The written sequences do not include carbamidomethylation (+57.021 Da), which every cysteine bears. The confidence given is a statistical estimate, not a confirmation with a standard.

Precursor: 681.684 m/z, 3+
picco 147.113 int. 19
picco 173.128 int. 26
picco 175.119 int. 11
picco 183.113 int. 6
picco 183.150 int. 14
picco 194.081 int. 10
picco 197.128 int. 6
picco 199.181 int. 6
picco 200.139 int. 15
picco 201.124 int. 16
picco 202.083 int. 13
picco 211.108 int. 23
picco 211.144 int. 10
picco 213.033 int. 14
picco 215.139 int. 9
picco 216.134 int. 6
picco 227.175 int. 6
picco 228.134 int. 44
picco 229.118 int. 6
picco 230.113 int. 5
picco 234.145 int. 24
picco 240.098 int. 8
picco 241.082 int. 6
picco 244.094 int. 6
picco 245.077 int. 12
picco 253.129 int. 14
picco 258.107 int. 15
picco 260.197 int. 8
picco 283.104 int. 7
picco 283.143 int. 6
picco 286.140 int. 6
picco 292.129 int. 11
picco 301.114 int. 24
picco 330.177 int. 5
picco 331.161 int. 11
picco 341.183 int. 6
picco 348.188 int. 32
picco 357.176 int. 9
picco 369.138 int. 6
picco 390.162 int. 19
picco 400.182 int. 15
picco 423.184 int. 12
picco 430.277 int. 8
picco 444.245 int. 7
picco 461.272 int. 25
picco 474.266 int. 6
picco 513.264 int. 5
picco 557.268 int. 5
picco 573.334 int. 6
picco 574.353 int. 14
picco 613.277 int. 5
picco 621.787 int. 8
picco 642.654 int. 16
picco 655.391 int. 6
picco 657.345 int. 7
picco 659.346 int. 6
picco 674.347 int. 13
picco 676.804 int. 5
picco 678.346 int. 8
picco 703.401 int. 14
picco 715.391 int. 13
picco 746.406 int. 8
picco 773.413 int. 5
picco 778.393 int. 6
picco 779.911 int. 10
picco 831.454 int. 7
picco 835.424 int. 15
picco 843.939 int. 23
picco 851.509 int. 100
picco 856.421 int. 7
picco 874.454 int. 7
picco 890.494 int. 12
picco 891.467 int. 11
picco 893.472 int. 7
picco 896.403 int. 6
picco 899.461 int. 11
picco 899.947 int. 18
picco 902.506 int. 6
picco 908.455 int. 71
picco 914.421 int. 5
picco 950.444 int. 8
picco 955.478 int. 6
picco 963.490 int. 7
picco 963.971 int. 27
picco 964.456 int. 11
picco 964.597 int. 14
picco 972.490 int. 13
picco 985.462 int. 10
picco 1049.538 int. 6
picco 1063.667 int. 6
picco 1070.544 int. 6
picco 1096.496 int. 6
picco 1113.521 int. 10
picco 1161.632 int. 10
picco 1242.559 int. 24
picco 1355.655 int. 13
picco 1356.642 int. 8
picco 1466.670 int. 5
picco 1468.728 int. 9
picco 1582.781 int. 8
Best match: VQEQELREEAQEILNSK (0.99)
Formula: C85H143N25O33; Calculated monoisotopic mass: 2042.0280 Da; Matched intensity: 38%; Backbone bonds with an ion: 13 of 16; Species: Danio rerio; Neutral mass: 2042.030 Da
What each peak is:
  147.113 y1
  234.145 y2
  348.188 y3
  461.272 y4
  574.353 y5
  703.401 y6
  831.454 y7
  902.506 y8
  715.391 y12²⁺
  779.911 y13²⁺
  843.939 y14²⁺
  908.455 y15²⁺
  972.490 y16²⁺
  228.134 b2
  357.176 b3
  1582.781 b13
  216.134 y2-H2O
  330.177 y3-H2O
  331.161 y3-NH3
  444.245 y4-NH3
  835.424 y14-NH3²⁺
  899.461 y15-H2O²⁺
  899.947 y15-NH3²⁺
  963.490 y16-H2O²⁺
  963.971 y16-NH3²⁺
  211.108 b2-NH3
  200.139 a2
Likely interfering peptide: DGQVLPVPNVVAR (2+), giving y1 175.119, b3 301.114, b4 400.182, b5 513.264, y6 655.391, y8 851.509, y9 964.597, y10 1063.667

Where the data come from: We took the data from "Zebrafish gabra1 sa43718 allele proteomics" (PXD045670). Sample from Danio rerio. Proteomics of whole brain homogenates from zebrafish larvae carrying the gabra1 sa43718 nonsense allele compared with wildtype siblings. Pools of nine brains per genotype with two biological replicates were analysed to find proteins with abnormal expression after loss of gabra1 function. Proteolytic enzyme: trypsin. Mass spectrometer used: Q Exactive.